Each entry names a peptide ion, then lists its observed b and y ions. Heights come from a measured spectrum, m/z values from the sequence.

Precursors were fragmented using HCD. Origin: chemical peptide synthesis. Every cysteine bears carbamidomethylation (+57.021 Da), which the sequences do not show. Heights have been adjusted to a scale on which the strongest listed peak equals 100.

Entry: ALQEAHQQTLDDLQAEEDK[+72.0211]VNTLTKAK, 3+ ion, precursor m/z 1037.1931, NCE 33
147.113:15 (y1)
185.128:13 (b2)
313.187:20 (b3)
650.326:36 (b6)
1235.601:100 (b11)
1334.675:51 (y23(2+))
1447.764:38 (y12)

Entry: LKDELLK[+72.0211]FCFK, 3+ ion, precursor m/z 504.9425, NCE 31
147.113:100 (y1)
242.186:31 (b2)
294.181:63 (y2)
300.174:10 (b5(2+))
357.213:27 (b3)
456.774:3 (b7(2+))
486.256:28 (b4)
530.308:14 (b8(2+))
578.807:14 (y8(2+))
599.340:62 (b5)
601.280:13 (y4)
683.857:8 (b10(2+))
712.424:31 (b6)
912.540:2 (b7)
1059.609:1 (b8)
1156.607:2 (y8)

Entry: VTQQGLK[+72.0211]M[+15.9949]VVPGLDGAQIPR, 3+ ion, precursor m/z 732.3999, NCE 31
175.119:34 (y1)
201.123:22 (b2)
272.172:25 (y2)
329.182:14 (b3)
414.235:27 (b7(2+))
487.752:20 (b8(2+))
512.283:40 (y10(2+))
514.262:6 (b5)
584.352:9 (y5)
611.351:1 (y12(2+))
627.346:16 (b6)
641.373:28 (y6)
756.400:13 (y7)
827.462:6 (b7)
869.484:4 (y8)
926.505:10 (y9)
974.498:21 (b8)
1023.558:100 (y10)
1048.562:1 (y19(2+))
1122.627:3 (y11)
1172.634:1 (b10)
1269.687:1 (b11)
1326.709:1 (b12)

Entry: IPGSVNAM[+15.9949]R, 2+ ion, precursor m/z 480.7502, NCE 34
175.119:16 (y1)
211.144:4 (b2)
393.191:5 (y3)
424.208:100 (y8(2+))
507.234:19 (y4)
606.303:7 (y5)
693.335:22 (y6)
750.356:54 (y7)
847.409:17 (y8)

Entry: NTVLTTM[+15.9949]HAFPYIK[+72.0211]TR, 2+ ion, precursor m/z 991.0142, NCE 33
175.119:100 (y1)
216.098:41 (b2)
315.166:64 (b3)
476.283:17 (y3)
849.483:67 (y6)
996.551:61 (y7)
1067.588:42 (y8)
1204.647:66 (y9)

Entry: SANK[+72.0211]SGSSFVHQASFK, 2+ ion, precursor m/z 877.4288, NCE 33
147.113:20 (y1)
159.076:15 (b2)
273.119:16 (b3)
294.181:16 (y2)
381.213:20 (y3)
396.180:4 (b8(2+))
452.250:30 (y4)
473.235:36 (b4)
560.267:6 (b5)
580.309:28 (y5)
597.799:4 (y11(2+))
641.315:3 (y12(2+))
717.368:69 (y6)
741.373:9 (y13(2+))
798.394:5 (y14(2+))
816.436:22 (y7)
963.505:16 (y8)
1050.537:21 (y9)
1137.569:20 (y10)
1174.549:7 (b11)
1194.590:70 (y11)
1281.622:100 (y12)
1302.607:4 (b12)
1373.644:5 (b13)
1481.738:13 (y13)